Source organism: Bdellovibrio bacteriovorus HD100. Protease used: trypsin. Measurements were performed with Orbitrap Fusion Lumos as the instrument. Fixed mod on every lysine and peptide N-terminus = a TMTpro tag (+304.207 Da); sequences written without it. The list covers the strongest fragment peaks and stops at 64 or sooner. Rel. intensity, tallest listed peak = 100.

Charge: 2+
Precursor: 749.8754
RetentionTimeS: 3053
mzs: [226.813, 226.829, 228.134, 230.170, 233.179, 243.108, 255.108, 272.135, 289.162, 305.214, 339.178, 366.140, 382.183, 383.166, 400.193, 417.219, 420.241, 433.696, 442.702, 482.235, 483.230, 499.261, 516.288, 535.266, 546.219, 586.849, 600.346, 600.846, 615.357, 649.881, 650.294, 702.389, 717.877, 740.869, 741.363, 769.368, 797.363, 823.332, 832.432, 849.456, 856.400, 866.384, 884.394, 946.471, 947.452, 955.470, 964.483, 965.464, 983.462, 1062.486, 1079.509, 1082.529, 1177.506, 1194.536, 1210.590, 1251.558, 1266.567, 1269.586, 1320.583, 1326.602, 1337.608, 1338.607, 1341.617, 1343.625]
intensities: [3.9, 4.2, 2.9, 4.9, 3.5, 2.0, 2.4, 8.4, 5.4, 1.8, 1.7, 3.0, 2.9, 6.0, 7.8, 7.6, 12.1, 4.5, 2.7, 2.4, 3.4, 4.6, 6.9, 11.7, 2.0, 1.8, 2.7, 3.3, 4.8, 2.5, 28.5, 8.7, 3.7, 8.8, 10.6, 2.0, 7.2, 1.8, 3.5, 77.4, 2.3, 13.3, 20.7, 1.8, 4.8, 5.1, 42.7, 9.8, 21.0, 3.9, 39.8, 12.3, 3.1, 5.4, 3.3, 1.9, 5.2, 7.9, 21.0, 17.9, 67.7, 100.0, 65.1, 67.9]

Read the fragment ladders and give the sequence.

Charge 2+ and m/z 749.8754 put the neutral mass of the precursor at 1497.736 Da.

Reading from the C-terminal end, the y series starts at water plus a proton (19.018):
y2 289.162: +270.144 = maybe N + R; order not shown
y3 417.219: +128.057 = Q
y4 516.288: +99.069 = V
y5 615.357: +99.069 = V
y6 702.389: +87.032 = S
y7 849.456: +147.067 = F
y8 964.483: +115.027 = D
y9 1079.509: +115.026 = D
Going from the last y ion to the whole peptide (MH+): 419.23 = D with the terminal +304.21

b ladder, read from the N-terminal end, beginning with a proton (1.007):
b1 420.241: +419.234 = D with the terminal +304.21
b2 535.266: +115.025 = D
b3 650.294: +115.028 = D
b4 797.363: +147.069 = F
b5 884.394: +87.031 = S
b6 983.462: +99.068 = V
b7 1082.529: +99.067 = V
b8 1210.590: +128.061 = Q
From the last b ion to the whole peptide (MH+ - H2O): 270.14 = maybe N + R; order not shown

Result: DDDFSVVQ<270.144>, incomplete where a mass is shown.

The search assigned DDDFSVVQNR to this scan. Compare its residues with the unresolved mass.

NR accounts for the 270.144 gap (calc. 270.144).
The whole peptide comes to 1497.738 Da, against 1497.736 measured.

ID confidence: almost certain
Assigned peaks:
m/z 289.162: y2
m/z 417.219: y3
m/z 516.288: y4
m/z 615.357: y5
m/z 702.389: y6
m/z 849.456: y7
m/z 964.483: y8
m/z 1079.509: y9
m/z 420.241: b1
m/z 535.266: b2
m/z 650.294: b3
m/z 797.363: b4
m/z 884.394: b5
m/z 983.462: b6
m/z 1082.529: b7
m/z 1210.590: b8
m/z 272.135: y2-NH3
m/z 400.193: y3-NH3
m/z 499.261: y4-NH3
m/z 832.432: y7-NH3
m/z 946.471: y8-H2O
m/z 947.452: y8-NH3
m/z 1062.486: y9-NH3
m/z 866.384: b5-H2O
m/z 769.368: a4
m/z 856.400: a5
m/z 955.470: a6
m/z 740.869: parent-H2O^2
m/z 741.363: parent-NH3^2
m/z 228.134: int(VQ)
m/z 243.108: int(QN)
m/z 305.214: tag ion